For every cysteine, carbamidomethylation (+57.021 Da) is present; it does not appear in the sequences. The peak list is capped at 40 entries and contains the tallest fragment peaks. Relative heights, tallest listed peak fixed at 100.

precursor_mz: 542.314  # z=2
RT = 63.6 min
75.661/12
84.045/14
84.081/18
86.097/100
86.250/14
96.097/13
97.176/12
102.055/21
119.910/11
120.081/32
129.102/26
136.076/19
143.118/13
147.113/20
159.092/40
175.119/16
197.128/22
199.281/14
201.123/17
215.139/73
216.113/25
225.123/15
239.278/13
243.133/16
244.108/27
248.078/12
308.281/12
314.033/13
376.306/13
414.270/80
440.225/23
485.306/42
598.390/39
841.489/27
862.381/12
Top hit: ELGWLAPGIK (secure, 99%)
PTMs: none
Calculated mass: 1082.6124 Da
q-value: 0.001
Annotation: 147.113 y1; 414.270 y4; 485.306 y5; 598.390 y6; 841.489 y8; 243.133 b2; 129.102 y1-H2O; 225.123 b2-H2O; 102.055 a1; 215.139 a2; 216.113 int. GW-CO; 244.108 int. GW; 84.045 Imm-E-H2O; 84.081 Imm-K-NH3; 86.097 Imm-L/I; 159.092 Imm-W

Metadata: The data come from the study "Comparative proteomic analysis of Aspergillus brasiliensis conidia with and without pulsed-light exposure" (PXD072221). Source organism: Aspergillus brasiliensis CBS 101740. Sample conditions: strain: CBS 101740; material: conidia; treatment: pulsed light; dose: 1.24 J/cm2. The protease here was trypsin. Measured on Q Exactive HF.